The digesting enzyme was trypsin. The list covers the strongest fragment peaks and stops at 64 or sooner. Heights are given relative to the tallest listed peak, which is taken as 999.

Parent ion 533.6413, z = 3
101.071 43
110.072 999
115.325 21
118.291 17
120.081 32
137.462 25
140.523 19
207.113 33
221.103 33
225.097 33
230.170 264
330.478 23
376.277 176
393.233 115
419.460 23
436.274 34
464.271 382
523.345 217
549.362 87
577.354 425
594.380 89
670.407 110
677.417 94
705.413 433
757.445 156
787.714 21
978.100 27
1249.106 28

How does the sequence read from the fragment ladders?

The neutral mass of the precursor (m/z 533.6413, 3+) is 1597.902 Da.

y fragments, read from the C-terminus, starting with one water and one proton (19.018):
y1 376.277: +357.259 = K(+229.16)
y2 523.345: +147.068 = F
y3 670.407: +147.062 = F
y4 757.445: +87.038 = S
From the final y ion to the whole peptide (MH+): 841.46 = a gap, left open

b series | from N-terminus | start H+ (1.007):
b1 393.233: +392.226 = Y with the terminal +229.16
b2 464.271: +71.038 = A
b3 577.354: +113.083 = L/I
b4 705.413: +128.059 = Q

Joining the ladders at b 705.413 and y 757.445: 137.06 = H

Matched peptide: [TMT6plex]-YALQHSFFK[TMT6plex]. Calculated mass: 1597.902 Da. These steps cannot tell L from I.

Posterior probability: 0.99
Fragment ions: 376.277 -> y1, 523.345 -> y2, 670.407 -> y3, 757.445 -> y4, 393.233 -> b1, 464.271 -> b2, 577.354 -> b3, 705.413 -> b4, 436.274 -> a2, 549.362 -> a3, 677.417 -> a4, 225.097 -> HS internal, 101.071 -> imm Q, 110.072 -> imm H, 120.081 -> imm F, 230.170 -> intact tag